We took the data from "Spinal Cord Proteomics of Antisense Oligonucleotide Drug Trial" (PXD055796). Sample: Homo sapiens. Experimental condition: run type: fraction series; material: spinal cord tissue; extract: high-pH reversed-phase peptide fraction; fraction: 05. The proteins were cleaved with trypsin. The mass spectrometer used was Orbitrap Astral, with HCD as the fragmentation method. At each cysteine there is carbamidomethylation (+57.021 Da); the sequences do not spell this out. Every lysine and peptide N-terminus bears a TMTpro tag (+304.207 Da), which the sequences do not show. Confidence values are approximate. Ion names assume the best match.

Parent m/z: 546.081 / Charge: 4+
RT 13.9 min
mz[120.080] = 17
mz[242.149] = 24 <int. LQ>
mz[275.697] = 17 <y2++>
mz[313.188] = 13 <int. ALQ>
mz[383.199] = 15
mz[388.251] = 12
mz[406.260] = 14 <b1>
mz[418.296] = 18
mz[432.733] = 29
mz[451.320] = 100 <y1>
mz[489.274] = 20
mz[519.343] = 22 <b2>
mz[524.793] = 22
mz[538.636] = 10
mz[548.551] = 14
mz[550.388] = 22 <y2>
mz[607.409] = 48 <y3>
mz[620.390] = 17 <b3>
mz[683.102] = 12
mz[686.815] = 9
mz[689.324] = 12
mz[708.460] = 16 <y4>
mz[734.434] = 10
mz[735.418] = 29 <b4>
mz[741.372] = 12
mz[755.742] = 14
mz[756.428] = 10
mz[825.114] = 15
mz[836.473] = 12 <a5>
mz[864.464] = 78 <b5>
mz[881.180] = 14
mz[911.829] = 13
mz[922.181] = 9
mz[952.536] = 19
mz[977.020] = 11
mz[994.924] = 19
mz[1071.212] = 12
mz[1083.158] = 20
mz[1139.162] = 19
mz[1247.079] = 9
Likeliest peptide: TLTDELAALQITGVK - 99%
Modified residues: only the fixed ones
Chemical formula: C85[13C]14H171N19[15N]4O30
Monoisotopic mass: 2180.2913 Da
Bonds covered: 9 of 14
From protein: Estradiol 17-beta-dehydrogenase 11 (HSD17B11, Q8NBQ5)